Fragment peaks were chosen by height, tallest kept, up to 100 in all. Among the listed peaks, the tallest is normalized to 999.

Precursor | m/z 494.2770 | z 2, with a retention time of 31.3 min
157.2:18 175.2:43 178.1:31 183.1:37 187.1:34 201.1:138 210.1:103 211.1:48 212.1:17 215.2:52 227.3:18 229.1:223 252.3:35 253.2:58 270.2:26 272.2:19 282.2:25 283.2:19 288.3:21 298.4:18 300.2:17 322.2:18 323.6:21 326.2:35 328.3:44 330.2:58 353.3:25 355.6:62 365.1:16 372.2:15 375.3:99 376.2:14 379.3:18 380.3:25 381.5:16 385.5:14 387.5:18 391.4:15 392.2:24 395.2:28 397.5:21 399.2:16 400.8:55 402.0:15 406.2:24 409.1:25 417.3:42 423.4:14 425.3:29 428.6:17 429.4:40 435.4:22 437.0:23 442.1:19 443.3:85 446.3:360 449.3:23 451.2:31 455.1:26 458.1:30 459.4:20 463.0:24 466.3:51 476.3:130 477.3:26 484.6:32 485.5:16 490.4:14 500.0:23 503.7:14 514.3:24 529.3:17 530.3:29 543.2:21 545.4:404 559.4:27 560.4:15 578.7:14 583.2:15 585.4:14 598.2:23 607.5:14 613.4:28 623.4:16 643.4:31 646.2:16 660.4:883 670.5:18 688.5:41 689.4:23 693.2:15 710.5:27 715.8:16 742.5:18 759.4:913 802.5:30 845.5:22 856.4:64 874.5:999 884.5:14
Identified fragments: 175.2 is y1; 288.3 is y2; 375.3 is y3; 446.3 is y4; 545.4 is y5; 660.4 is y6; 759.4 is y7; 874.5 is y8; 229.1 is b2; 328.3 is b3; 443.3 is b4; 613.4 is b6; 643.4 is y6-17; 856.4 is y8-18; 425.3 is b4-18; 201.1 is a2; 514.3 is a5; 376.2 is y3 13C
Best match: IDVDVASLR
Conf.: 0.99
Competing matches: none
Mods: none; Calculated mass: 986.5397 Da; Mass error: -0.2 ppm; Share of listed intensity explained: 67%; Backbone bonds with an ion: 8 of 8

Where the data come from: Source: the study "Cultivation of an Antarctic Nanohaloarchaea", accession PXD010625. Sample conditions: run type: fraction series; organism: Candidatus Nanohaloarchaeum antarcticus with Halorubrum lacusprofundi (enrichment co-culture); material: cells (whole cell protein extract); extract: SDS-PAGE gel slice, in-gel trypsin digest; fraction: gel slice 175-315 kDa. The sample was digested using trypsin. Mass spectrometer: Orbitrap Fusion Lumos. The fragment scans are low resolution (about ±0.5 m/z).